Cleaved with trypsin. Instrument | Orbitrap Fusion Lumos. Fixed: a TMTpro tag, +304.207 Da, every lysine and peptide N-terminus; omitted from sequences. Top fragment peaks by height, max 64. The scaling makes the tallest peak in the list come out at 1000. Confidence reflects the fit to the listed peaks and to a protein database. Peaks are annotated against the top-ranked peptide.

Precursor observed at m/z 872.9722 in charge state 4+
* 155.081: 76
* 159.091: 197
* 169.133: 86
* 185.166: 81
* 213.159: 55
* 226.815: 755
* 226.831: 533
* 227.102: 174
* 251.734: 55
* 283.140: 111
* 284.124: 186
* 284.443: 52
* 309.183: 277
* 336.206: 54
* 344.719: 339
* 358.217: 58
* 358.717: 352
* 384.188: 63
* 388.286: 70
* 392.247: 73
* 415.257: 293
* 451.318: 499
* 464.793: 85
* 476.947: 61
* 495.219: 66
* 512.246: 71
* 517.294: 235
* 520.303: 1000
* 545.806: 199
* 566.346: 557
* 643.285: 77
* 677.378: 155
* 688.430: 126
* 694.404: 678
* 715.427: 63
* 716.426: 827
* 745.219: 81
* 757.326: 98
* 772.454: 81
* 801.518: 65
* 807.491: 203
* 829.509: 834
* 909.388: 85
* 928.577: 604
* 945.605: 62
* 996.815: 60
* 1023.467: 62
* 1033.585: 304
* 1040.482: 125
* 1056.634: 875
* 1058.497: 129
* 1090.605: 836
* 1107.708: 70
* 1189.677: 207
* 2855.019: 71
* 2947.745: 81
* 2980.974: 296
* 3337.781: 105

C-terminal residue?
K = lysine.

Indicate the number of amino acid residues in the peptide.
27 residues in total.

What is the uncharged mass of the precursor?
3487.860 Da [(m/z − 1.00728) × 4].

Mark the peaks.
- 451.318: y(1) +K
- 566.346: y(2) +D
- 694.404: y(3) +Q
- 807.491: y(4) +I
- 1033.585: y(6) +PE
- 517.294: y(6)++
- 1090.605: y(7) +G
- 545.806: y(7)++
- 1189.677: y(8) +V
- 392.247: b(1) +S
- 520.303: b(2) +Q
- 716.426: b(4) +PV
- 829.509: b(5) +L
- 928.577: b(6) +V
- 1056.634: b(7) +Q
- 677.378: y(3)-NH3
- 688.430: a(4)
- 801.518: a(5)
- 155.081: internal PG
- 185.166: internal VL-CO
- 213.159: internal VL
- 227.102: internal PE
- 283.140: internal QPG
- 284.124: internal GPE
- 384.188: internal PGQT
- 512.246: internal PGQTGA
- 159.091: imm(W)

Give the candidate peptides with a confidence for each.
{"SQPVLVQPGQTGAMNSTLWVGPEIQDK": 0.99}

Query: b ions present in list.
b1, b2, b4, b5, b6 and b7.

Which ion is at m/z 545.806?
m/z 545.806 corresponds to y(7)++, i.e. the last 7 residues (GPEIQDK), charge 2+.